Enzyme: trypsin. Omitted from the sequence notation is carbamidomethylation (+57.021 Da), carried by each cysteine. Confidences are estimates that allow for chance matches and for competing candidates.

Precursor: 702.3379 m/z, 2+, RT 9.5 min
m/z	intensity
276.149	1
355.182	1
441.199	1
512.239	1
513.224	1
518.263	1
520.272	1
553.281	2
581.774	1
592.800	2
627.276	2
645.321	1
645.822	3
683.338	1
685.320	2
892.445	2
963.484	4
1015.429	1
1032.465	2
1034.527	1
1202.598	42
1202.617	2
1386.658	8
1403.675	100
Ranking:
1. NSPAAADKEMLEK - 0.90
Mods: none
Elemental formula: C58H98N16O22S
Explained intensity: 64%
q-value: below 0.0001
Residues the ladder does not order: K8-E9, M10-K13
Annotation: 1403.675 p, 963.484 y8, 592.800 y11-H2O²⁺, 1202.617 y11, 553.281 y10²⁺, 892.445 y7, 627.276 b7, 520.272 y4, 645.321 y12²⁺, 1034.527 y9, 512.239 b6